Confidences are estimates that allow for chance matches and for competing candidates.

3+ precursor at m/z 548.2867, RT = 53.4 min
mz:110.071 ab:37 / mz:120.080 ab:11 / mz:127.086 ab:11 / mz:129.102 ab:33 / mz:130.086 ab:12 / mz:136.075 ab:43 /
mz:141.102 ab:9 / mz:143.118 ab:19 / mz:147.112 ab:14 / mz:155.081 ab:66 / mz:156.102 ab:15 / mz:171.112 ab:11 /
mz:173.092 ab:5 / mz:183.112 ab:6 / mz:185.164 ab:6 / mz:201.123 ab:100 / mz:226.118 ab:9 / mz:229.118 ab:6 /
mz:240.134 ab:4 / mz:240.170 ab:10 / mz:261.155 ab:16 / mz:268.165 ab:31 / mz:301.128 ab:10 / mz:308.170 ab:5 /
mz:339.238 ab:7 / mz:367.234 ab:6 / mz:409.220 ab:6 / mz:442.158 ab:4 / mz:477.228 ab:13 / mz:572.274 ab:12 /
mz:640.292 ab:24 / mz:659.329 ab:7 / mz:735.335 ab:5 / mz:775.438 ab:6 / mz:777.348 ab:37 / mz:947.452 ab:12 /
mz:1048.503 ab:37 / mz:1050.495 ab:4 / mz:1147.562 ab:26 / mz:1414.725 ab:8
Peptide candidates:
1. DIPGIVTGIHYSENK (almost certain)
Formula: C73H115N19O24 | Precursor error: +1.2 ppm | Matched intensity: 83% | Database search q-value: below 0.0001 | Protein match: Endonuclease/exonuclease/phosphatase domain-containing protein (HMPREF9195_00879, A0AA87NV39) | Position in protein: 354-368 | Neutral mass: 1641.838 Da
Identified fragments: Imm-H (110.071), internal-PG-CO (127.086), y1-H2O (129.102), y1-NH3 (130.086), Imm-Y (136.075), internal-GI-CO (143.118), y1 (147.112), internal-PG (155.081), internal-GI (171.112), a2 (201.123), b2 (229.118), y2 (261.155), internal-IPG (268.165), internal-HY (301.128), internal-GIH (308.170), internal-PGIV (367.234), internal-TGIH (409.220), y4 (477.228), y5 (640.292), y6 (777.348), y8 (947.452), y9 (1048.503), y10 (1147.562), y13 (1414.725)

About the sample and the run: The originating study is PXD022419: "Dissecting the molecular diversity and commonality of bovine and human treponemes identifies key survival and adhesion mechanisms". The sample: material: cell pellet. Protease for the digest: trypsin. Note that the instrument was Q Exactive.